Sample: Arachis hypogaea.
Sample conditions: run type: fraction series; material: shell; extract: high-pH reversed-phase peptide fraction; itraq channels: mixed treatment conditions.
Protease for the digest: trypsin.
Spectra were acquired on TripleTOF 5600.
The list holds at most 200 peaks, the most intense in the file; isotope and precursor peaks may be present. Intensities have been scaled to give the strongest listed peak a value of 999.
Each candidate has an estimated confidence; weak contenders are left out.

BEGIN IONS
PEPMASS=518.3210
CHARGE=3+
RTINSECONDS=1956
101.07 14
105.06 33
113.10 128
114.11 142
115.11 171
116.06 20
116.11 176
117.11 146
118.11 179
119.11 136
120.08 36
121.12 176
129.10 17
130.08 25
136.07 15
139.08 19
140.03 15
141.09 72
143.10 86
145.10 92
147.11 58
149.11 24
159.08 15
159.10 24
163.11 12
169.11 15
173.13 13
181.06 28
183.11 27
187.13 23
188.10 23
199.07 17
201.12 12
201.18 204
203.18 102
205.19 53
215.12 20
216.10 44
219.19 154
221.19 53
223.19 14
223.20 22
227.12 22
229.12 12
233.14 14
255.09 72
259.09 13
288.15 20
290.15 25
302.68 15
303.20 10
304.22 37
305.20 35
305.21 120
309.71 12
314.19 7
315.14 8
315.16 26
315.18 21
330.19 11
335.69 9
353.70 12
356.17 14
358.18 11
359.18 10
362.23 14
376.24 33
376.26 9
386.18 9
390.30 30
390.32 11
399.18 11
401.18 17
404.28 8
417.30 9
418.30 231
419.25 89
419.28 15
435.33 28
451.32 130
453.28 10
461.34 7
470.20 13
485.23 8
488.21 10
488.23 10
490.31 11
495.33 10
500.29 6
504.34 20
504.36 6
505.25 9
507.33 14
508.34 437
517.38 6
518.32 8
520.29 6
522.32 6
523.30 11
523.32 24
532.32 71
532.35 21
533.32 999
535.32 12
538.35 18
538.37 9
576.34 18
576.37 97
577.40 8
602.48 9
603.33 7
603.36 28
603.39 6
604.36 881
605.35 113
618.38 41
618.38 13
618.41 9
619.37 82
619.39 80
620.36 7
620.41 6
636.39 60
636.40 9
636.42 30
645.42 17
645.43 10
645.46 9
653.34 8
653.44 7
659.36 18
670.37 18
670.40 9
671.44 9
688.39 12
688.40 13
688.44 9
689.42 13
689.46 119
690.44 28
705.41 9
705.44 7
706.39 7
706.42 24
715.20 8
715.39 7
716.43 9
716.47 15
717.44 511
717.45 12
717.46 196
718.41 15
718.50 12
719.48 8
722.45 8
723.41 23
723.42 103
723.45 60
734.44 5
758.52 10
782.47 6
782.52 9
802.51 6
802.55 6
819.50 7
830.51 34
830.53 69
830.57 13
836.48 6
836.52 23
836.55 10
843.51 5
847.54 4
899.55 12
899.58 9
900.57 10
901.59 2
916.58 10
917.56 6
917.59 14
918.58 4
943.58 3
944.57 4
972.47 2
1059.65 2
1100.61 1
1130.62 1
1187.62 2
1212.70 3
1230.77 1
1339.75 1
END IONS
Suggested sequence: (+304.21)-LDALLSQGK(+304.21), probability 99%
Error: -2.2 ppm; Matched intensity: 59%; Bonds covered: 8 of 8; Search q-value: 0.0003; Precursor neutral mass: 1551.941 Da; Order not shown by the fragments: none
Peak annotations:
- 533.32: b2
- 604.36: b3
- 717.44: b4
- 508.34: y2
- 418.30: b1
- 118.11: reporter
- 116.11: reporter
- 121.12: reporter
- 115.11: reporter
- 117.11: reporter
- 114.11: reporter
- 119.11: reporter
- 451.32: y1
- 113.10: reporter
- 305.21: whole tag
- 723.42: y4
- 576.37: a3
- 619.37: y3-NH3
- 830.53: b5
- 636.39: y3
- 216.10: SQ internal
- 390.30: a1
- 836.52: y5
- 188.10: SQ-CO internal
- 618.38: y3-H2O
- 899.55: b6-H2O
- 353.70: y4-NH3(2+)
- 705.41: y4-H2O
- 518.32: p(3+)
- 706.39: y4-NH3
- 819.50: y5-NH3
- 917.56: b6